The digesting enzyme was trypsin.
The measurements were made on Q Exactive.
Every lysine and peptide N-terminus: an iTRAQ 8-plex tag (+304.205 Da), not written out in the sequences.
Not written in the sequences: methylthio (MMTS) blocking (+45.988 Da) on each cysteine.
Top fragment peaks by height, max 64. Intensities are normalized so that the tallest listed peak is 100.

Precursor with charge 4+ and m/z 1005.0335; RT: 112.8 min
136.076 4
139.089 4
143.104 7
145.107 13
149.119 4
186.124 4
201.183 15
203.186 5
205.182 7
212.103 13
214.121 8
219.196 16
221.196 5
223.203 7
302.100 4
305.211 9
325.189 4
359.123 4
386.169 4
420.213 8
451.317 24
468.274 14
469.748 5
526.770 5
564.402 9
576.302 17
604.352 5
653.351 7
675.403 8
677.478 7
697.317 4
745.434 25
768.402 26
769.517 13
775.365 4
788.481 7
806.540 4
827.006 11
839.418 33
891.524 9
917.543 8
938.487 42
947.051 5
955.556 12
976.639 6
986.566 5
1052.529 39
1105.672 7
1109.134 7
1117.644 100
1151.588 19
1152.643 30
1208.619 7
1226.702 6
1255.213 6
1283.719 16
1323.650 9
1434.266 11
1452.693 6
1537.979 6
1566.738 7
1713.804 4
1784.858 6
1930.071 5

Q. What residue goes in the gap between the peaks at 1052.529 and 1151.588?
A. Between the peaks lies a gap of 99.059, matching valine (V), for which the residue mass is 99.068.

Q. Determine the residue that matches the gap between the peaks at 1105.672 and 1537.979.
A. The residue matching the gap of 432.307 is lysine (K) with an iTRAQ 8-plex tag, residue mass 432.300.

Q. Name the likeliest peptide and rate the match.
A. YGQDAVNVGDEGGFAPNIQENKEGLELLK
Confidence: 0.99

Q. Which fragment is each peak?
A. imm(Y) (136.076); internal GDE (302.100); tag ion (305.211); internal PNI (325.189); internal NVGD (386.169); y1 (451.317); b1 (468.274); y2 (564.402); b3 (653.351); y3 (677.478); y4 (806.540); b5 (839.418); b6 (938.487); y6 (976.639); b7 (1052.529); y7 (1105.672); b8 (1151.588); b9 (1208.619); b10 (1323.650); b11 (1452.693); y8 (1537.979); b13 (1566.738); b14 (1713.804); b15 (1784.858)

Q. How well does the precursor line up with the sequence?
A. The computed m/z is 1005.0388; the error is therefore -5.2 ppm.

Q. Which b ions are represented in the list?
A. b1, b3, b5, b6, b7, b8, b9, b10, b11, b13, b14 and b15.